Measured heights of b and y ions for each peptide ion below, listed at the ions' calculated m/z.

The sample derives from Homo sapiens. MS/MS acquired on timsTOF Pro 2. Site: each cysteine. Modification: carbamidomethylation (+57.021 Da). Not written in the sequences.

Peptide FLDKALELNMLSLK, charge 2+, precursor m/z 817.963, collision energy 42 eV
575.319 ... 100.0 "b5+"
591.353 ... 75.1 "y5+"
818.480 ... 63.9 "y7+"
260.197 ... 56.8 "y2+"
504.282 ... 56.8 "b4+"
376.187 ... 55.0 "b3+"
1288.697 ... 55.0 "b11+"
347.229 ... 41.4 "y3+"
947.523 ... 41.4 "y8+"
1060.607 ... 36.7 "y9+"
1131.644 ... 36.7 "y10+"
261.160 ... 33.7 "b2+"
1044.572 ... 33.1 "b9+"
1375.729 ... 33.1 "b12+"
1374.766 ... 30.8 "y12+"
705.396 ... 30.2 "y6+"
688.403 ... 29.6 "b6+"
930.529 ... 26.6 "b8+"
1259.739 ... 23.7 "y11+"
460.313 ... 20.7 "y4+"
817.445 ... 17.2 "b7+"
1488.813 ... 9.5 "b13+"

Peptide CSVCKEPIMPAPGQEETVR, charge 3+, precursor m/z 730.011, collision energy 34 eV
542.275 ... 100.0 "y10++"
915.453 ... 55.0 "y8+"
487.725 ... 50.2 "b8++"
818.400 ... 46.5 "y7+"
431.183 ... 42.4 "b7++"
1083.543 ... 38.0 "y10+"
493.749 ... 37.3 "y9++"
970.982 ... 36.9 "y17++"
458.230 ... 36.5 "y8++"
921.448 ... 36.2 "y16++"
347.138 ... 31.7 "b3+"
712.864 ... 31.4 "y13++"
633.320 ... 30.6 "y5+"
507.169 ... 30.2 "b4+"
607.795 ... 29.2 "y11++"
375.235 ... 28.8 "y3+"
553.246 ... 28.1 "b9++"
974.443 ... 26.6 "b8+"
1105.484 ... 25.5 "b9+"
637.291 ... 25.1 "b11++"
778.357 ... 25.1 "b14++"
764.307 ... 21.8 "b6+"
601.772 ... 18.1 "b10++"
986.490 ... 12.5 "y9+"
861.359 ... 11.1 "b7+"
761.379 ... 10.7 "y6+"
504.278 ... 9.2 "y4+"
1273.574 ... 9.2 "b11+"
635.264 ... 8.5 "b5+"
1214.583 ... 7.0 "y11+"
907.400 ... 3.7 "b16++"

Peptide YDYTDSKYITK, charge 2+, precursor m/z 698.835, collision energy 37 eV
1118.573 ... 100.0 "y9+"
1036.426 ... 67.2 "b8+"
524.308 ... 63.8 "y4+"
543.209 ... 63.8 "b4+"
279.098 ... 56.1 "b2+"
955.509 ... 49.1 "y8+"
361.245 ... 35.4 "y3+"
854.462 ... 20.7 "y7+"

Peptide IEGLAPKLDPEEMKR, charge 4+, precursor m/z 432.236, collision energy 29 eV
621.829 ... 100.0 "y10++"
300.155 ... 88.5 "b3+"
789.392 ... 79.2 "y6+"
692.340 ... 75.0 "y5+"
1242.651 ... 62.5 "y10+"
563.297 ... 56.2 "y4+"
434.254 ... 49.0 "y3+"

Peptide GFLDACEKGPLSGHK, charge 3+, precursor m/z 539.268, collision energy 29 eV
706.354 ... 100.0 "y13++"
649.812 ... 57.5 "y12++"
319.685 ... 54.1 "y6++"
428.225 ... 53.2 "y4+"
592.298 ... 49.8 "y11++"
638.362 ... 42.6 "y6+"
556.779 ... 35.3 "y10++"
541.309 ... 32.3 "y5+"
695.383 ... 29.4 "y7+"
341.193 ... 27.7 "y3+"
735.346 ... 26.4 "b14++"
504.245 ... 25.1 "b5+"
1298.616 ... 18.7 "y12+"
823.478 ... 16.6 "y8+"
952.521 ... 9.8 "y9+"

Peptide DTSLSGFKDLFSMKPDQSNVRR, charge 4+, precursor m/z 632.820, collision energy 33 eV
550.302 ... 100.0 "y9++"
615.822 ... 54.6 "y10++"
380.215 ... 49.2 "y6++"
846.928 ... 47.5 "y14++"
732.872 ... 38.8 "y12++"
486.254 ... 37.7 "y8++"
789.414 ... 36.6 "y13++"
1064.526 ... 36.6 "b10+"
659.338 ... 34.4 "y11++"
1013.020 ... 33.3 "y17++"
971.502 ... 32.8 "y8+"
910.975 ... 29.5 "y15++"
1056.536 ... 27.9 "y18++"
951.442 ... 27.3 "b9+"
759.422 ... 23.5 "y6+"
1211.594 ... 22.4 "b11+"
417.198 ... 18.0 "b4+"

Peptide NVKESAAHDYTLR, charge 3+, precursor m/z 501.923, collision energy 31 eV
438.222 ... 100.0 "y7++"
667.341 ... 93.7 "y5+"
389.251 ... 71.8 "y3+"
804.400 ... 70.0 "y6+"
581.778 ... 45.0 "y10++"
645.826 ... 36.8 "y11++"
402.704 ... 31.8 "y6++"
700.362 ... 27.7 "b7+"
1162.549 ... 11.4 "y10+"
1033.506 ... 10.9 "y9+"
552.314 ... 6.4 "y4+"

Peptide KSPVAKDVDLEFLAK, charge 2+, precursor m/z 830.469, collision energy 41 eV
720.429 ... 100.0 "y6+"
1347.752 ... 67.5 "y12+"
1053.594 ... 66.7 "b10+"
607.345 ... 59.8 "y5+"
1049.551 ... 59.8 "y9+"
478.302 ... 53.9 "y4+"
1513.826 ... 52.1 "b14+"
1444.805 ... 50.4 "y13+"
412.255 ... 47.9 "b4+"
825.483 ... 47.0 "b8+"
331.234 ... 45.3 "y3+"
1329.705 ... 41.9 "b12+"
611.388 ... 40.2 "b6+"
934.524 ... 35.9 "y8+"
726.414 ... 33.3 "b7+"
218.150 ... 29.9 "y2+"
1177.646 ... 24.8 "y10+"
1442.789 ... 23.9 "b13+"
1248.683 ... 21.4 "y11+"
940.510 ... 19.7 "b9+"
1182.636 ... 15.4 "b11+"
835.456 ... 9.4 "y7+"

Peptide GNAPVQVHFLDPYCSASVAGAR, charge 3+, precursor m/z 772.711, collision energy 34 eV
718.384 ... 100.0 "y8+"
825.888 ... 80.5 "y15++"
560.315 ... 65.5 "y6+"
246.156 ... 54.0 "y2+"
1073.031 ... 53.5 "y20++"
521.243 ... 50.5 "y10++"
1438.711 ... 49.5 "b13+"
988.986 ... 49.0 "y18++"
627.283 ... 47.5 "y12++"
303.178 ... 46.0 "y3+"
1063.568 ... 46.0 "b10+"
569.769 ... 44.0 "y11++"
719.859 ... 43.5 "b13++"
638.328 ... 41.5 "b12++"
473.283 ... 40.5 "y5+"
359.696 ... 39.5 "y8++"
374.215 ... 39.0 "y4+"
1178.595 ... 39.0 "b11+"
843.391 ... 38.5 "b15++"
939.452 ... 38.5 "y17++"
1037.512 ... 37.5 "y19++"
683.825 ... 36.5 "y13++"
631.352 ... 34.5 "y7+"
567.289 ... 33.0 "b6+"
875.422 ... 31.0 "y16++"
1041.478 ... 27.0 "y10+"
243.109 ... 26.0 "b3+"
1138.531 ... 25.5 "y11+"
439.711 ... 23.0 "y9++"
1366.642 ... 22.5 "y13+"
878.909 ... 19.0 "b16++"
799.875 ... 18.0 "b14++"
666.357 ... 15.5 "b7+"
439.230 ... 14.0 "b5+"
878.415 ... 14.0 "y9+"
1253.558 ... 11.5 "y12+"
1071.507 ... 10.5 "b21++"
803.416 ... 4.5 "b8+"

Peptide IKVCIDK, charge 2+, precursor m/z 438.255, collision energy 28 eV
634.323 ... 100.0 "y5+"
341.255 ... 45.1 "b3+"
375.224 ... 32.0 "y3+"
762.418 ... 27.1 "y6+"
729.396 ... 25.7 "b6+"
501.285 ... 23.9 "b4+"
262.140 ... 22.9 "y2+"
535.254 ... 18.3 "y4+"
614.369 ... 4.2 "b5+"